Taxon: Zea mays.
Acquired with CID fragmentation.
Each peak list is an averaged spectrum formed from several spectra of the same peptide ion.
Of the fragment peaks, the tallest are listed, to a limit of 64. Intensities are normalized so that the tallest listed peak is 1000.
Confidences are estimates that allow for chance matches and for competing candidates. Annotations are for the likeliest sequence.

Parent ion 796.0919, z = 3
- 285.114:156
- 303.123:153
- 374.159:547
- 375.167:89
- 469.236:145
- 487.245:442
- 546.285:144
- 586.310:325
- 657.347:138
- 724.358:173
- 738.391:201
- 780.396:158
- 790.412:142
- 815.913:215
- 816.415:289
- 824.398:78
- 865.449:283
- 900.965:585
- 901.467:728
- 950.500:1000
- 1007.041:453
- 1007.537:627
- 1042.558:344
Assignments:
| m/z | ion |
|---|---|
| 824.398 | y8 |
| 780.396 | y15++ |
| 815.913 | y16++ |
| 865.449 | y17++ |
| 900.965 | y18++ |
| 950.500 | y19++ |
| 1007.041 | y20++ |
| 1042.558 | y21++ |
| 303.123 | b3 |
| 374.159 | b4 |
| 487.245 | b5 |
| 586.310 | b6 |
| 657.347 | b7 |
| 285.114 | b3-H2O |
| 469.236 | b5-H2O |
| 790.412 | precursor-NH3+++ |
| 375.167 | b4 13C |
| 816.415 | y16++ 13C |
| 901.467 | y18++ 13C |
| 1007.537 | y20++ 13C |
First choice: SSQAIVAVAIGTHVVEFDALSGSK (90%)
Mods: none
Chemical formula: C105H172N28O35
Calculated monoisotopic mass: 2385.2540 Da
Intensity explained: 93%
Order not shown by the fragments: S1-Q3, I10-E16, F17-K24